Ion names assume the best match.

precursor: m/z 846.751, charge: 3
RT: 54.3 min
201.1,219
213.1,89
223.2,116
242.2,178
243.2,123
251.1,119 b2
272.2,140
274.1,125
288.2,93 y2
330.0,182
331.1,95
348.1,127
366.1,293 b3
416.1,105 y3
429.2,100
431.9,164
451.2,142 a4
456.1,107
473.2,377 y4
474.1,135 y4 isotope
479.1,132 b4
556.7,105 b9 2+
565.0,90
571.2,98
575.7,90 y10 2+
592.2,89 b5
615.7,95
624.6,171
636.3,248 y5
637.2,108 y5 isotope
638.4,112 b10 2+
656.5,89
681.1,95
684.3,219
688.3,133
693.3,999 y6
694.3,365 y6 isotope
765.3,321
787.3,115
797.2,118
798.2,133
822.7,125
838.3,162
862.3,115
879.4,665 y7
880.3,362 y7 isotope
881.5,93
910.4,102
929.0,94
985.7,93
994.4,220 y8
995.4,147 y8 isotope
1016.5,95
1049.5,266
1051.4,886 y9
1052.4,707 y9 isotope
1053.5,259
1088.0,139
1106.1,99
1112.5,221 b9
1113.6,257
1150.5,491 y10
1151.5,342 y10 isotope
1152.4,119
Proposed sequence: YSDILNKYDYIVGDWGYGQLR - high, 99%
Theoretical neutral mass: 2537.2227 Da
Intensity explained: 58%
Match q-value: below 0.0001

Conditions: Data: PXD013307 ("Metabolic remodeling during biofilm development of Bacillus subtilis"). The sample was taken from Bacillus subtilis subsp. subtilis NCIB 3610 = ATCC 6051 = DSM 10. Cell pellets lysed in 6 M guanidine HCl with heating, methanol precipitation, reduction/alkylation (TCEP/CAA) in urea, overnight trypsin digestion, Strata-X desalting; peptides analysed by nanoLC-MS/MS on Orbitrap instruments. Enzyme: trypsin. Fragmentation = HCD. Fragments were measured at unit resolution, so match them within 0.5 m/z.